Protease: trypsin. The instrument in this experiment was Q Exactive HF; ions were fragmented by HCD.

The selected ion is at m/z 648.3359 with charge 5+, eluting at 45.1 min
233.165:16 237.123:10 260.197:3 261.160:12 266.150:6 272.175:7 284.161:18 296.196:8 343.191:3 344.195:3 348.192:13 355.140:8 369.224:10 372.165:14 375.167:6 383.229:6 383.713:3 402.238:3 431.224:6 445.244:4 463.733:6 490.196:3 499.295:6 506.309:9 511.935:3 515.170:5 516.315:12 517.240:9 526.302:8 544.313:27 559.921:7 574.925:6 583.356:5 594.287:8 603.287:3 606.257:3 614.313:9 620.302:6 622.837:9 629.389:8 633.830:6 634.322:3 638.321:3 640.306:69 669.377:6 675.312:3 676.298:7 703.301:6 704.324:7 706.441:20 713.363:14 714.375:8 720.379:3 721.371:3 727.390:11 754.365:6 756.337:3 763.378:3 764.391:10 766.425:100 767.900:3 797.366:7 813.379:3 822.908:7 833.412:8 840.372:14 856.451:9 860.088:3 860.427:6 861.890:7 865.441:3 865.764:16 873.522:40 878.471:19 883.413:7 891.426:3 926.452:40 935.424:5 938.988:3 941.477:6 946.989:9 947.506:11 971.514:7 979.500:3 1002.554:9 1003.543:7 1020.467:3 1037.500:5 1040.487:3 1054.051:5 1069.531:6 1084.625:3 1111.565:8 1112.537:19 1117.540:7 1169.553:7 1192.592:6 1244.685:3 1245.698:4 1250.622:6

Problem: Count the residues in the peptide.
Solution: A total of 26 residues.

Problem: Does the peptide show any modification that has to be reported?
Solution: Yes, the peptide is modified: glutarylation on K18.

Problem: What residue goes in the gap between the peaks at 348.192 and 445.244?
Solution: The gap equals 97.052 and corresponds to proline (P), which has a residue mass of 97.053.

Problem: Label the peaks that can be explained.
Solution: [(233.17, "a2"), (260.20, "y2"), (261.16, "b2"), (266.15, "int. SPV-H2O"), (284.16, "int. SPV"), (296.20, "int. PVV"), (348.19, "b3"), (375.17, "int. PNY"), (383.23, "int. SPVV"), (445.24, "b4"), (490.20, "int. PNYD"), (499.30, "y4-NH3"), (516.32, "y4"), (526.30, "b5-H2O"), (544.31, "b5"), (622.84, "y9^2"), (629.39, "y5"), (703.30, "int. PNYDNV"), (764.39, "y11-NH3^2"), (833.41, "y19^3"), (865.76, "y20^3"), (873.52, "y7"), (878.47, "y13^2"), (946.99, "y14^2"), (1002.55, "y8"), (1192.59, "y18^2"), (1244.69, "y9"), (1245.70, "y9 isotope")]

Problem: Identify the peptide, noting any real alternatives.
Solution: FLSPVVPNYDNVHPNYHK(+114.03)EPFLQQLK
P(correct): 0.85

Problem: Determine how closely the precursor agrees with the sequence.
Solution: Theoretical m/z = 648.3332, thus error = +4.2 ppm.